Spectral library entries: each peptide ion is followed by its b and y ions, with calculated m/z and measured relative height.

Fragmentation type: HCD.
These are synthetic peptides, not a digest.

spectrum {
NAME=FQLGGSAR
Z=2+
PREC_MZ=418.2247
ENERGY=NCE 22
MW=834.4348
175.119, 95 [y1]
224.119, 47 [y5^2]
246.156, 58 [y2]
276.134, 6191 [b2]
280.661, 102 [y6^2]
333.188, 89 [y3]
344.690, 427 [y7^2]
389.218, 727 [b3]
390.210, 499 [y4]
446.240, 50 [b4]
447.231, 4411 [y5]
503.261, 12 [b5]
560.315, 9999 [y6]
590.293, 6 [b6]
688.374, 292 [y7]
}

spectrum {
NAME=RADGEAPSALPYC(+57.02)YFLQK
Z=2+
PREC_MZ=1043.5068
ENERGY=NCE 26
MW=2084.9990
147.113, 527 [y1]
228.146, 149 [b2]
275.171, 1777 [y2]
343.172, 3322 [b3]
388.255, 1705 [y3]
529.237, 1265 [b5]
535.324, 1138 [y4]
600.274, 1929 [b6]
694.817, 429 [b13^2]
698.387, 765 [y5]
776.348, 1329 [b14^2]
784.358, 406 [b8]
849.883, 1527 [b15^2]
855.396, 1518 [b9]
858.418, 648 [y6]
906.425, 1109 [b16^2]
968.480, 9999 [b10]
970.454, 1123 [b17^2]
1021.481, 477 [y7]
1118.534, 5331 [y8]
1228.596, 777 [b12]
1231.618, 553 [y9]
1302.655, 128 [y10]
1388.626, 644 [b13]
1486.740, 677 [y12]
1551.690, 602 [b14]
1557.777, 168 [y13]
1698.758, 592 [b15]
1743.841, 648 [y15]
1811.842, 652 [b16]
}

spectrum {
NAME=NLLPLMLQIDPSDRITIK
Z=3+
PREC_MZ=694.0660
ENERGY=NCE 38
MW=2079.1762
147.113, 1221 [y1]
228.134, 4228 [b2]
260.197, 465 [y2]
341.218, 3147 [b3]
361.245, 236 [y3]
465.274, 1030 [y8^2]
630.430, 1198 [y5]
643.359, 99 [y11^2]
699.901, 413 [y12^2]
745.457, 70 [y6]
765.421, 498 [y13^2]
821.963, 70 [y14^2]
832.489, 271 [y7]
870.490, 673 [y15^2]
927.032, 79 [y16^2]
929.541, 9999 [y8]
1044.568, 1694 [y9]
1157.652, 1406 [y10]
1285.711, 1151 [y11]
1398.795, 758 [y12]
1529.836, 385 [y13]
}

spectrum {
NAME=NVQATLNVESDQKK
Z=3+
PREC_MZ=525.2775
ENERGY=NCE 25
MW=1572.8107
147.113, 965 [y1]
214.119, 2888 [b2]
275.208, 232 [y2]
342.177, 815 [b3]
403.266, 321 [y3]
417.222, 209 [y7^2]
474.243, 443 [y8^2]
514.262, 608 [b5]
518.293, 248 [y4]
530.785, 496 [y9^2]
581.309, 1517 [y10^2]
605.325, 773 [y5]
616.828, 4489 [y11^2]
680.857, 9999 [y12^2]
730.391, 254 [y13^2]
734.368, 1101 [y6]
741.389, 138 [b7]
833.436, 523 [y7]
947.479, 622 [y8]
1060.563, 228 [y9]
1161.611, 506 [y10]
}

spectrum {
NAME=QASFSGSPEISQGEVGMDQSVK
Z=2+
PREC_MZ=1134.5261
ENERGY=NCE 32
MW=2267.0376
147.113, 1760 [y1]
200.103, 3830 [b2]
246.181, 677 [y2]
287.135, 2467 [b3]
333.213, 2079 [y3]
461.272, 3361 [y4]
576.299, 3042 [y5]
665.289, 2057 [b7]
707.339, 1561 [y6]
764.361, 8910 [y7]
802.385, 2073 [y15^2]
863.429, 5205 [y8]
891.384, 726 [b9]
992.472, 1534 [y9]
1004.468, 547 [b10]
1049.493, 6362 [y10]
1177.552, 1545 [y11]
1264.584, 9999 [y12]
1377.668, 2888 [y13]
1506.710, 655 [y14]
1603.763, 9037 [y15]
1690.795, 890 [y16]
1747.817, 1720 [y17]
1834.849, 981 [y18]
}

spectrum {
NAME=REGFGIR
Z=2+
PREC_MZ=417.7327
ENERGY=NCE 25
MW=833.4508
175.119, 9999 [y1]
274.135, 216 [b5^2]
286.151, 1114 [b2]
288.203, 189 [y2]
343.172, 321 [b3]
345.224, 321 [y3]
490.241, 1050 [b4]
492.293, 360 [y4]
547.262, 6137 [b5]
549.314, 3625 [y5]
660.346, 8046 [b6]
678.357, 4611 [y6]
}